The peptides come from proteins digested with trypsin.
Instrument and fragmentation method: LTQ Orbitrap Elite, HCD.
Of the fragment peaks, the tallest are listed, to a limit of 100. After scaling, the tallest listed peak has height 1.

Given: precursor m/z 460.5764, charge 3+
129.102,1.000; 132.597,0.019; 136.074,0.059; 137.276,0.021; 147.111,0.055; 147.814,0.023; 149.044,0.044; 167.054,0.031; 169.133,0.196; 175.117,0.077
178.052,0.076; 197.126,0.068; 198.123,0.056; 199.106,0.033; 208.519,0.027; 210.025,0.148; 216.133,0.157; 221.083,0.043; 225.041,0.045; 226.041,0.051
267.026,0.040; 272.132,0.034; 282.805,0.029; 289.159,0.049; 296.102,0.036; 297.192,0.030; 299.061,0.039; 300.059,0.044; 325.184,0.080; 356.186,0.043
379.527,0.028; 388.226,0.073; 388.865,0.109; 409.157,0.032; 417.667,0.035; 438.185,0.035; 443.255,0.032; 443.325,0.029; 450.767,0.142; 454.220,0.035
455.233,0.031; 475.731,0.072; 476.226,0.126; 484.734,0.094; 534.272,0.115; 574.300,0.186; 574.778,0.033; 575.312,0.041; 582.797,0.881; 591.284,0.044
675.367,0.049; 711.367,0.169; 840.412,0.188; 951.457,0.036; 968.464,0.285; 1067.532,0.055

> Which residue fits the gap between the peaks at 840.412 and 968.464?
Measured gap 128.052 versus residue mass 128.059: a match to glutamine (Q).

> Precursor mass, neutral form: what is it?
1378.707 Da, where the mass equals 3 times (m/z − 1.00728).

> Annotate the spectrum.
[(169.13, "internal PV-CO"), (175.12, "y1"), (197.13, "internal PV"), (198.12, "b2-H2O"), (199.11, "b2-NH3"), (216.13, "b2"), (272.13, "y2-NH3"), (289.16, "y2"), (325.18, "internal PVQ"), (356.19, "y5^2"), (388.23, "y3"), (388.87, "y9^3"), (475.73, "y7-H2O^2"), (476.23, "y7-NH3^2"), (484.73, "y7^2"), (534.27, "y8^2"), (574.30, "y4"), (582.80, "y9^2"), (591.28, "internal PVQEH"), (711.37, "y5"), (840.41, "y6"), (951.46, "y7-NH3"), (968.46, "y7"), (1067.53, "y8")]

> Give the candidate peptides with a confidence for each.
SKPVQEHWVNR
Estimated probability: 0.99